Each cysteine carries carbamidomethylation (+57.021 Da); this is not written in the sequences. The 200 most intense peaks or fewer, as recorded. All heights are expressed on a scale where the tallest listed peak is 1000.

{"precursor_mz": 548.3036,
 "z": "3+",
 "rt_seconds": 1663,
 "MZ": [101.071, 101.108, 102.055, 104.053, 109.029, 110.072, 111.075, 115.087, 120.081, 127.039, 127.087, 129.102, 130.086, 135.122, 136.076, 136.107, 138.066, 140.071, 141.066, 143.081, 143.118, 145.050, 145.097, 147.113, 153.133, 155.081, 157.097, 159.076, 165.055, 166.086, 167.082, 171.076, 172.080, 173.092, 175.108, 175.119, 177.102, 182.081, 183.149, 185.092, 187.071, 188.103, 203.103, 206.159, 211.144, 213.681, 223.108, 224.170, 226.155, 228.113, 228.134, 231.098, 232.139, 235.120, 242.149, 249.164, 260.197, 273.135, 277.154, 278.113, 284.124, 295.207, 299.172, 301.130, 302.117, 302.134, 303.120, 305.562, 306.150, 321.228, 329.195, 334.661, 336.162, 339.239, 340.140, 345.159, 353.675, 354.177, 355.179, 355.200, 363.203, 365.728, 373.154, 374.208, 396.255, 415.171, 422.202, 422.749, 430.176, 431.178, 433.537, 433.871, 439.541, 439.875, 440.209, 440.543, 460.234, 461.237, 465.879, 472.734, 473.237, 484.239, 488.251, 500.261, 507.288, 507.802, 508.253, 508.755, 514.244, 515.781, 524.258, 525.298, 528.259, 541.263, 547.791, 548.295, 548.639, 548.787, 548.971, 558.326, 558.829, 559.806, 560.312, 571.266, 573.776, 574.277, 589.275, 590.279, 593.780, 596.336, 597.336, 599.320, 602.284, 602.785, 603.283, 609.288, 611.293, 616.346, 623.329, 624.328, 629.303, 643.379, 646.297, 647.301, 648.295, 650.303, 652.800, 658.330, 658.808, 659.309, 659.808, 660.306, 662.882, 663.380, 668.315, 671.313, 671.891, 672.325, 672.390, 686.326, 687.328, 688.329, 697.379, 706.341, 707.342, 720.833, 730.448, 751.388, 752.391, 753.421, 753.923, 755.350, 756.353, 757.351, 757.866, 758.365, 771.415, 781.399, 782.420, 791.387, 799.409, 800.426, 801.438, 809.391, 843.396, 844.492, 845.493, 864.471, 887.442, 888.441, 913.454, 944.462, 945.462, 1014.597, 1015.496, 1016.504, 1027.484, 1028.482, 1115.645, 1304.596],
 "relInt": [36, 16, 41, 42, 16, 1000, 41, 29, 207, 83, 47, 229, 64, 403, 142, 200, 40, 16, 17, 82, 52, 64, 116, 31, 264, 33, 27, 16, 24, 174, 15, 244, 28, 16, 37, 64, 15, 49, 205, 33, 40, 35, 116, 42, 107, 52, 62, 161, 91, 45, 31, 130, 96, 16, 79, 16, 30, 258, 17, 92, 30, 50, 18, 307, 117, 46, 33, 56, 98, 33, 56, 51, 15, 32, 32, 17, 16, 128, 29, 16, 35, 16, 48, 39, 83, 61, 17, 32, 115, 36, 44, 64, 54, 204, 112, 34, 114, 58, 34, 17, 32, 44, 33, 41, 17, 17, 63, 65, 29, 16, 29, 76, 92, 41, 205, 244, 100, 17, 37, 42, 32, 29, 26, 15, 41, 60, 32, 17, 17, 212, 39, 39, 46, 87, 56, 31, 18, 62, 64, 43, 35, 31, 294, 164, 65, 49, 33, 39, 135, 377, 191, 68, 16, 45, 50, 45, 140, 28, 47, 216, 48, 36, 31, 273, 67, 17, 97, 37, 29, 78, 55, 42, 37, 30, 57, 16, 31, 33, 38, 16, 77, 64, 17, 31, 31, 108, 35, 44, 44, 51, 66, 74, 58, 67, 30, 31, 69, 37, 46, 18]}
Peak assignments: 153.13 y1 +K[+6.0201], 224.17 y2 +A, 295.21 y3 +A, 396.26 y4 +T, 525.30 y5 +E, 596.34 y6 +A, 730.45 y7 +K[+6.0201], 365.73 y7 2+, 844.49 y8 +N, 422.75 y8 2+, 1014.60 y10 +GL, 507.80 y10 2+, 1115.65 y11 +T, 558.33 y11 2+, 643.38 y13 2+ +GL, 671.89 y14 2+ +G, 753.42 y15 2+ +Y, 301.13 b2 +HY, 415.17 b4 +GG, 528.26 b5 +L, 629.30 b6 +T, 686.33 b7 +G, 799.41 b8 +L, 913.45 b9 +N, 559.81 b11 2+ +K[+6.0201]A, 135.12 y1-H2O, 136.11 y1-NH3, 206.16 y2-H2O, 507.29 y5-H2O, 662.88 y14-H2O 2+, 663.38 y14-NH3 2+, 340.14 b3-H2O, 611.29 b6-H2O, 306.15 b6-H2O 2+, 668.32 b7-H2O, 334.66 b7-H2O 2+, 781.40 b8-H2O, 273.14 a2, 500.26 a5, 658.33 a7, 771.42 a8, 228.13 int(GGL), 278.11 int(YGG), 284.12 int(AET-H2O), 302.13 int(AET), 102.06 imm E, 110.07 imm H, 136.08 imm Y, 111.08 imm H M+1, 558.83 y11 2+ M+1, 560.31 b11 2+ M+1, 597.34 y6 M+1, 672.39 y14 2+ M+1, 687.33 b7 M+1, 688.33 b7 M+2, 753.92 y15 2+ M+1, 845.49 y8 M+1
Match: HYGGLTGLNK[+6.0201]AETAAK[+6.0201]
Posterior probability: 99%
Calculated mass: 1641.8877 Da | Backbone bonds with an ion: 15 of 15 | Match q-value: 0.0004 | Stretches of unproven order: none

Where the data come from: Source species: Mus musculus. Conditions of this sample: treatment: pulsed SILAC heavy lysine diet. Protein digestion was performed with trypsin. Peptides were fragmented with HCD.